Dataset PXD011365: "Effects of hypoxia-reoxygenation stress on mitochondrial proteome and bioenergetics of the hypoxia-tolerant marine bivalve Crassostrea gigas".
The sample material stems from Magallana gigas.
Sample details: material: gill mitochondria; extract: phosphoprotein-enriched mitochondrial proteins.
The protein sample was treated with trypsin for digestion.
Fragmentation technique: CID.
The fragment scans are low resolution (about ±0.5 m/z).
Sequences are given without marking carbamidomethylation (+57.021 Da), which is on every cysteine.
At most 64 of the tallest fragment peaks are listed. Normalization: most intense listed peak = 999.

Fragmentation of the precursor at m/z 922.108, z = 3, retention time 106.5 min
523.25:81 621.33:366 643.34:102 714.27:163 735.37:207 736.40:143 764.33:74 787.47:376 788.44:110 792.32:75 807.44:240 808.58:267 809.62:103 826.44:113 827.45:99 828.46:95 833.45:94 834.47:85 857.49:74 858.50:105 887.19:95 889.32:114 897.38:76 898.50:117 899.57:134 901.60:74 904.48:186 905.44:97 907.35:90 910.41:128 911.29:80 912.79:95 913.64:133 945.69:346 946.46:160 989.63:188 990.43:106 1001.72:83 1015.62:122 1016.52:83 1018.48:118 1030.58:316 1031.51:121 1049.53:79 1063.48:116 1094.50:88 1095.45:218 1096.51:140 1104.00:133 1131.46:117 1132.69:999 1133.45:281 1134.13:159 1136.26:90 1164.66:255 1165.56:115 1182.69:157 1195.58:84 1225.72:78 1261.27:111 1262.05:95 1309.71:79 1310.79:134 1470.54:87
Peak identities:
y5	621.33
y7	735.37
y10	1049.53
y11	1164.66
y16(2+)	897.38
y17(2+)	945.69
y19(2+)	1030.58
y20(2+)	1104.00
y21(2+)	1132.69
y23(2+)	1225.72
b19(2+)	1015.62
b24(2+)	1261.27
b25(2+)	1309.71
b9-H2O	857.49
b16(2+) or b9-NH3	858.50
y11+i	1165.56
Best match: ISNSVGFGIPHMTVCDSQVGGYDVPK
Match probability: 99%
Modifications: only the fixed ones | Bond coverage: 12 of 25 | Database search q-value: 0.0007